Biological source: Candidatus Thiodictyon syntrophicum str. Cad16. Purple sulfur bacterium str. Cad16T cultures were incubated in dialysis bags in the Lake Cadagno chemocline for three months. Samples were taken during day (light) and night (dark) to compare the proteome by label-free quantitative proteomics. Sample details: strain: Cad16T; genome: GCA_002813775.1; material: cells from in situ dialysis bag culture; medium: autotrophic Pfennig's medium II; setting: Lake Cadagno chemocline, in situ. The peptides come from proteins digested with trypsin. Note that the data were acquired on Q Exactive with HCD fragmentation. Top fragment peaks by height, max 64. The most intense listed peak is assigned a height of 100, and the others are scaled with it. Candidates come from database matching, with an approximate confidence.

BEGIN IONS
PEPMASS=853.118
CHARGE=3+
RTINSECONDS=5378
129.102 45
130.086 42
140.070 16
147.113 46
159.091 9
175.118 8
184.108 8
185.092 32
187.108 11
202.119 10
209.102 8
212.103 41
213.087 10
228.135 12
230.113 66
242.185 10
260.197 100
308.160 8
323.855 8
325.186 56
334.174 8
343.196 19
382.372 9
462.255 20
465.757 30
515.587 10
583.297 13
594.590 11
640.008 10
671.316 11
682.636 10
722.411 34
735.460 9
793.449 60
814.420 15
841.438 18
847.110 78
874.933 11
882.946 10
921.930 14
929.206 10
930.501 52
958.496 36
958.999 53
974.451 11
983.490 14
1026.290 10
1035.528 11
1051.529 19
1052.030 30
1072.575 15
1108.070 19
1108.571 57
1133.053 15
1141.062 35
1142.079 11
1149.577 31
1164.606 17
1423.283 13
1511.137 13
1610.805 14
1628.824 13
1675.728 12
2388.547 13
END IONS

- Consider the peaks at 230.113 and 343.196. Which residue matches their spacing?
  The gap comes to 113.083. The residue that fits is leucine or isoleucine (L/I), residue mass 113.084.

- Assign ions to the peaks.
    129.102 y(1)-H2O
  130.086 y(1)-NH3
  147.113 y(1)
  202.119 a(2)
  209.102 internal AH
  212.103 b(2)-H2O
  213.087 b(2)-NH3
  230.113 b(2)
  242.185 y(2)-H2O
  260.197 y(2)
  325.186 b(3)-H2O
  343.196 b(3)
  462.255 y(4)
  465.757 y(8)^2
  722.411 y(6)
  793.449 y(7)
  814.420 b(15)^2
  847.110 precursor-H2O^3
  882.946 b(16)^2
  930.501 y(8)
  958.496 y(17)^2
  958.999 y(17)^2 isotope
  983.490 b(18)-NH3^2
  1051.529 y(19)^2
  1052.030 y(19)^2 isotope
  1072.575 y(10)
  1108.070 y(20)^2
  1141.062 b(21)-NH3^2
  1149.577 b(21)^2
  1164.606 y(21)^2
  1610.805 b(15)-NH3

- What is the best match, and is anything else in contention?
  QTLIADTRQEVTEAAHAFISDLK
Match confidence: very high

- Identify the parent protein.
  Uncharacterized protein (THSYN_18700, A0A2K8UB13), residues 23 to 45 (not unique: other genes encoding it, 1).

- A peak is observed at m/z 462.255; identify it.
  At m/z 462.255: y(4), corresponding to the last 4 residues (SDLK), charge 1+.

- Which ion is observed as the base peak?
  The annotation at m/z 260.197 is y(2), which stands for the last 2 residues (LK), charge 1+.